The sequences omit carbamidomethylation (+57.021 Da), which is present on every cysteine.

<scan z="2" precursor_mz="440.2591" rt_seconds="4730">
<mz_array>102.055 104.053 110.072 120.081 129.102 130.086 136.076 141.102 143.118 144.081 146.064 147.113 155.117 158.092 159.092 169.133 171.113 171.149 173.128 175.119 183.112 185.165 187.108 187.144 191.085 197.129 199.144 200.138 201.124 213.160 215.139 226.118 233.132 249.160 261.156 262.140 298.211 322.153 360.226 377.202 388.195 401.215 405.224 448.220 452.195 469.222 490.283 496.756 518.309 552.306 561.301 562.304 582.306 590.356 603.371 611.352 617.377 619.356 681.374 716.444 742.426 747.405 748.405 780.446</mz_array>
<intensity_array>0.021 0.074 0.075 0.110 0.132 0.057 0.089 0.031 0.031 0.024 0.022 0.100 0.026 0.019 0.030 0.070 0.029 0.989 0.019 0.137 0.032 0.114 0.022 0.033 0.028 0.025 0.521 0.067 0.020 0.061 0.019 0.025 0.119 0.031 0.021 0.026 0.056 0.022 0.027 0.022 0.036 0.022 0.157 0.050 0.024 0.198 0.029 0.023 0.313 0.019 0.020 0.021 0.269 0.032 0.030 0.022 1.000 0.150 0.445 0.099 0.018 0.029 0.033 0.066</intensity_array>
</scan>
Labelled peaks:
- 175.119: y1
- 322.153: y2
- 469.222: y3
- 582.306: y4
- 681.374: y5
- 780.446: y6
- 199.144: b2
- 298.211: b3
- 158.092: y1-NH3
- 405.224: y3-CH4SO
- 452.195: y3-NH3
- 518.309: y4-CH4SO
- 617.377: y5-CH4SO
- 716.444: y6-CH4SO
- 171.149: a2
- 185.165: VL-CO internal
- 213.160: VL internal
- 360.226: VLF internal
- 104.053: M immonium
- 120.081: F immonium
First choice: VVVLFM(ox)R
Reliability: very high, 99%
Mods: oxidation on M6
Mass error: -1.3 ppm
Bonds covered: 6 of 6
Protein: Metabotropic glutamate receptor 3 (Grm3, Q9QYS2)
Organism: Mus musculus
Neutral mass: 878.504 Da
Order not fixed by the main ion series: none

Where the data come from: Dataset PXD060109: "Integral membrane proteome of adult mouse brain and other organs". Source species: Mus musculus. Sample conditions: genotype: wild type; material: forebrain; extract: integral membrane fraction (carbonate-extracted); time: adult. Digestion was done with trypsin.